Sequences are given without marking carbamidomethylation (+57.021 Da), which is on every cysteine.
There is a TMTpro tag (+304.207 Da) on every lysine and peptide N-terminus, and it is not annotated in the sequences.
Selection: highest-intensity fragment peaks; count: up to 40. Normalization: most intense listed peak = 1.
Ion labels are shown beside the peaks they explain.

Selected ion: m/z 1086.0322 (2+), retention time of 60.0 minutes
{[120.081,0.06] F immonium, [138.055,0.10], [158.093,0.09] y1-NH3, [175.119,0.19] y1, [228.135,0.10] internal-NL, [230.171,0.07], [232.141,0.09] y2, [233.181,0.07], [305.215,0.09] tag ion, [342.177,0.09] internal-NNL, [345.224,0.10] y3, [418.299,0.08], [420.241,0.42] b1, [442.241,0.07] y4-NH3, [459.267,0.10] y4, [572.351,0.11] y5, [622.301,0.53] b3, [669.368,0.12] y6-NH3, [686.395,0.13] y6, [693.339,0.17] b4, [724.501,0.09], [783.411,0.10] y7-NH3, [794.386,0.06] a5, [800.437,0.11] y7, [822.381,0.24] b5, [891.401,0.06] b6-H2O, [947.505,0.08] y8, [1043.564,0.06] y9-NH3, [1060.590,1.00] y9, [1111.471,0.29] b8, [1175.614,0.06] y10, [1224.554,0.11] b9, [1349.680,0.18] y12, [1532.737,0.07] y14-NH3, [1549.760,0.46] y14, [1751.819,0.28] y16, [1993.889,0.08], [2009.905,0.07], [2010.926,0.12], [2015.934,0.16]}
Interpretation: DSDAESSDLFNNLNLGR
Confidence in the match: 0.99
Competing matches: none
Precursor error: +1.6 ppm
Matched intensity: 87%
Bonds covered: 14 of 16
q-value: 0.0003
Observed mass: 2170.050 Da
Residues the ladder does not order: S2-D3

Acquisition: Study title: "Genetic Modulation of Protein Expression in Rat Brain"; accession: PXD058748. The biological material was derived from Rattus norvegicus. Proteolysis was carried out with trypsin. Measured on Orbitrap Fusion (HCD).